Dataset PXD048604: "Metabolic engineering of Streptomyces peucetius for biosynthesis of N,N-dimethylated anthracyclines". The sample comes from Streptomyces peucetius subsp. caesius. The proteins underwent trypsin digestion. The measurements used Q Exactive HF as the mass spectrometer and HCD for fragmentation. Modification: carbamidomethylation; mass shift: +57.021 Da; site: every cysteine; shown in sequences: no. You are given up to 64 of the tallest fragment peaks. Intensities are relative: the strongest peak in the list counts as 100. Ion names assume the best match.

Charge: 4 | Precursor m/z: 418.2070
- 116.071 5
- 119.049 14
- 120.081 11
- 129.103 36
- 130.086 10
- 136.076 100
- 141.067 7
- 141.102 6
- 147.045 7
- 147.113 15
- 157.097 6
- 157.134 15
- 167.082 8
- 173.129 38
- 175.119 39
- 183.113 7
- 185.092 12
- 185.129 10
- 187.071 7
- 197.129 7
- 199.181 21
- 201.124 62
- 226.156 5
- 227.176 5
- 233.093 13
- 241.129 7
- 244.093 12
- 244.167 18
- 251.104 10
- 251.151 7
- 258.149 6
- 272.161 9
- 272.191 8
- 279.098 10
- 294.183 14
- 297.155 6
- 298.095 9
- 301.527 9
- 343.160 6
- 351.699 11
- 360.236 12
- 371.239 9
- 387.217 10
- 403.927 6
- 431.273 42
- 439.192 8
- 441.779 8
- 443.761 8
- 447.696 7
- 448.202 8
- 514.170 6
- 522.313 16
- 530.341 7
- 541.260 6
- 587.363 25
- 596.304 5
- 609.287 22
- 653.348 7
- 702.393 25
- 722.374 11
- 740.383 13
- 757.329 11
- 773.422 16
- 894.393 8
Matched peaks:
Y immonium	136.076
y1-H2O	129.103
y2	244.167
y1	147.113
y6	757.329
b2	279.098
a2	251.104
y1-NH3	130.086
TVA internal	272.161
y7++ isotope	448.202
y7-NH3++	439.192
y7	894.393
y7++	447.696
TDHC internal	514.170
y4	541.260
y2-H2O	226.156
Candidate: YDITVALHTDHCPK
Match probability: 90%
Also possible: none found
Modified residues: only the fixed ones
Monoisotopic mass: 1668.7930 Da
Precursor error: +3.5 ppm
Bonds covered: 6 of 13
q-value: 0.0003